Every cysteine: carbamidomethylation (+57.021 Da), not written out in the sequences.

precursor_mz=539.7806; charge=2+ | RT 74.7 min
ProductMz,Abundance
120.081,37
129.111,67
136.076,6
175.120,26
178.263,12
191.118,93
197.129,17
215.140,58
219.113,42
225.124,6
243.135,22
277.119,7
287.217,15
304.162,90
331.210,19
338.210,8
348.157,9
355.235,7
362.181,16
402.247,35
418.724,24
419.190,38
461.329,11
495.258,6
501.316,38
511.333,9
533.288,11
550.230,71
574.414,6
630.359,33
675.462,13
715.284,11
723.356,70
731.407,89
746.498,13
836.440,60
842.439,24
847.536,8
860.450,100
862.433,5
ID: AFETEVAGVR
Certainty: very high
Close rivals: nothing close
Modified residues: none
Elemental formula: C47H75N13O16
Bond coverage: 7 of 9
Assignments:
860.450 y8
191.118 a2
731.407 y7
219.113 b2
501.316 y5
120.081 Imm-F
402.247 y4
630.359 y6
175.120 y1
842.439 y8-18
331.210 y3
348.157 b3
277.119 FE internal
495.258 y9-18^2

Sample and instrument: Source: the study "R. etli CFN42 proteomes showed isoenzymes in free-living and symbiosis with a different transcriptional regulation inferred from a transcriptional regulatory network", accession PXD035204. The specimen is from Rhizobium etli CFN 42. The sample: strain: CFN42; material: free-living cells; setting: free-living culture; time: 6 h growth; medium: minimal medium with ammonium chloride and succinate. Proteins were subjected to digestion with trypsin. The spectra come from LTQ, and fragmentation was by HCD.